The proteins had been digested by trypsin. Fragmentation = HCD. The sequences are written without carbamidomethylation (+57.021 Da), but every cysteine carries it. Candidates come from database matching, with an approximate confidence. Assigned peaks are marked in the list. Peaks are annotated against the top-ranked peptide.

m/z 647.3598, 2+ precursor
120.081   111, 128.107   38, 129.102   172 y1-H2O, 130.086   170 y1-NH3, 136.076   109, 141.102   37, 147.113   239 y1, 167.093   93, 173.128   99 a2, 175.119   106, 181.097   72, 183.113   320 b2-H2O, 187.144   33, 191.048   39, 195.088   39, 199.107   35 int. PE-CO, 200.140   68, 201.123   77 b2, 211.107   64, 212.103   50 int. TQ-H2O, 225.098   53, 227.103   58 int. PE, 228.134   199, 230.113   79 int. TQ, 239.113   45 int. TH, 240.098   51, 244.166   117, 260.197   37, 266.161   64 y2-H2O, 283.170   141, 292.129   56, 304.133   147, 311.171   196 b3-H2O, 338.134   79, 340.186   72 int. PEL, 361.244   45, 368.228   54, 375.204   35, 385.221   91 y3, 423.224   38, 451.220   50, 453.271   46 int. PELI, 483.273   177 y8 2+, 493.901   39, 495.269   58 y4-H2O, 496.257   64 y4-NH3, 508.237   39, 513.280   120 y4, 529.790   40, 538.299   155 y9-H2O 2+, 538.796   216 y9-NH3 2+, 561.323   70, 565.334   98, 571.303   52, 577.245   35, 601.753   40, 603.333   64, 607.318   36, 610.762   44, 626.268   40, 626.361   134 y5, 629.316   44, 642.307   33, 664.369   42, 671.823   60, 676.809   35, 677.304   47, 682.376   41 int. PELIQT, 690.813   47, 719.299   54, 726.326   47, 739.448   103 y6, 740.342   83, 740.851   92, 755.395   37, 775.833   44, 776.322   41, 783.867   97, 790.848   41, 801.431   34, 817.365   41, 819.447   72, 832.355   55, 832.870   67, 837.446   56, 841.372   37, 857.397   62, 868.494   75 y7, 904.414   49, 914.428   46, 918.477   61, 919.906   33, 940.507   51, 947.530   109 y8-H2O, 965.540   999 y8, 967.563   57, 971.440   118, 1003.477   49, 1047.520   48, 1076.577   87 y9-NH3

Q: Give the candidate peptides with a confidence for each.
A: VTQPELIQTHK 99%